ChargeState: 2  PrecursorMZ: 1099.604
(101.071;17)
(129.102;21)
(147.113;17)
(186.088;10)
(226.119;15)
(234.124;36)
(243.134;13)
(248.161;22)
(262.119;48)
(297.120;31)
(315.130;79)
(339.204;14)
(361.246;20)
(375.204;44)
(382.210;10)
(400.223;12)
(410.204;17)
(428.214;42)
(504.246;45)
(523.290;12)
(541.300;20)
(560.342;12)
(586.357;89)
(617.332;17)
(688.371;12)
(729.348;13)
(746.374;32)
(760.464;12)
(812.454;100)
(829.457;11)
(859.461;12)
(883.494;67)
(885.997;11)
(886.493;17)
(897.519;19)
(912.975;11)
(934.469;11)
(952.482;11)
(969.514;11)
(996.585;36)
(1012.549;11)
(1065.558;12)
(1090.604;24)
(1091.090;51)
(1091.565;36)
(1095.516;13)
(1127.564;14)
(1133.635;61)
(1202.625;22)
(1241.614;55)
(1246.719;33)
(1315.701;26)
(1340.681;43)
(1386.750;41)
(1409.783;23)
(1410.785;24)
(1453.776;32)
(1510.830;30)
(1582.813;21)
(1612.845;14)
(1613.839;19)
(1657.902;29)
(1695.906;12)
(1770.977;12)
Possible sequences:
#1 EGQILFTYLHLAPEPQLTK (very strong)
Mods: none
Chemical formula: C103H160N24O29
Calculated mass: 2197.1783 Da
Matched intensity: 66%
Backbone bonds with an ion: 14 of 18
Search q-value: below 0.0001
Protein's organism: Methanococcus maripaludis
Measured neutral mass: 2197.193 Da
Fragment matches:
Q immonium	101.071
y(1)-H2O	129.102
y(1)	147.113
int GQ	186.088
int PQ	226.119
y(2)	248.161
b(3)-H2O	297.120
b(3)	315.130
int PQL	339.204
y(3)	361.246
a(4)	400.223
b(4)-H2O	410.204
b(4)	428.214
b(5)-H2O	523.290
b(5)	541.300
y(5)	586.357
b(6)	688.371
y(7)	812.454
y(14)++	829.457
y(8)	883.494
y(15)++	885.997
y(15)++ isotope	886.493
b(8)-H2O	934.469
b(8)	952.482
y(9)	996.585
b(9)	1065.558
parent-H2O++	1090.604
parent-NH3++	1091.090
y(10)	1133.635
b(10)	1202.625
y(11)	1246.719
b(11)	1315.701
b(12)	1386.750
y(12)	1409.783
y(12) isotope	1410.785
y(13)	1510.830
b(14)	1612.845
b(14) isotope	1613.839
y(14)	1657.902
y(15)	1770.977

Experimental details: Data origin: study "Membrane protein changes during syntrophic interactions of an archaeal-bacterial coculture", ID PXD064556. Species listed for the study: Nitratidesulfovibrio vulgaris str. Hildenborough and Methanococcus maripaludis S2. Conditions of this sample: treatment: monoculture; material: whole cells; medium: CCMA medium, anaerobic, 37 °C; time: stationary phase. Proteolysis was carried out with trypsin. For these measurements the instrument was Orbitrap Exploris 480 and fragmentation was done by HCD.